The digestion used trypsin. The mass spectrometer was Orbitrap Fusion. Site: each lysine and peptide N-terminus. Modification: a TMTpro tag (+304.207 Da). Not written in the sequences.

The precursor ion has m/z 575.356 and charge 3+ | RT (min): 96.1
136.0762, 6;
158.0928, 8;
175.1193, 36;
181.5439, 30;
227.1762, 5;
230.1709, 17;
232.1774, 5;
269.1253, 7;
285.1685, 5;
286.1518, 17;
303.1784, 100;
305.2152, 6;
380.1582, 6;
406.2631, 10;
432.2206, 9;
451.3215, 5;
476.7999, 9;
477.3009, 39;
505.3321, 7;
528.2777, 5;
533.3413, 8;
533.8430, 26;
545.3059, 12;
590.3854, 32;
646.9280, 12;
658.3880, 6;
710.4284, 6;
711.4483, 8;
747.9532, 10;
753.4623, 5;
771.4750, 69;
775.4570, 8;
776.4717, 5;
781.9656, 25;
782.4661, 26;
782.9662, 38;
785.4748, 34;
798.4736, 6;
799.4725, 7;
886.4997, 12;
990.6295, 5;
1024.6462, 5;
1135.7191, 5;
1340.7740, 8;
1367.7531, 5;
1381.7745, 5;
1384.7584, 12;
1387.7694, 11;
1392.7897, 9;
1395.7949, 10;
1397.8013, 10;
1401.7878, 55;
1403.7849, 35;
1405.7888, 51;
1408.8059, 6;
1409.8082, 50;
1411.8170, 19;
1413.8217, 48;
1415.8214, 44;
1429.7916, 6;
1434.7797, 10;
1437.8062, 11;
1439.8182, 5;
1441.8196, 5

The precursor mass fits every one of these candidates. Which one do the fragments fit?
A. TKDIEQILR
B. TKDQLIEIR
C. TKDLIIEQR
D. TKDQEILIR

It's C: TKDLIIEQR.

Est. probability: 0.99
Ion assignments: 158.09 -> y1-NH3, 175.12 -> y1, 285.17 -> y2-H2O, 286.15 -> y2-NH3, 303.18 -> y2, 305.22 -> intact tag, 406.26 -> b1, 432.22 -> y3, 477.30 -> b3^2, 528.28 -> y4-NH3, 533.84 -> b4^2, 545.31 -> y4, 590.39 -> b5^2, 646.93 -> b6^2, 658.39 -> y5, 711.45 -> b7^2, 753.46 -> y6-H2O, 771.48 -> y6, 886.50 -> y7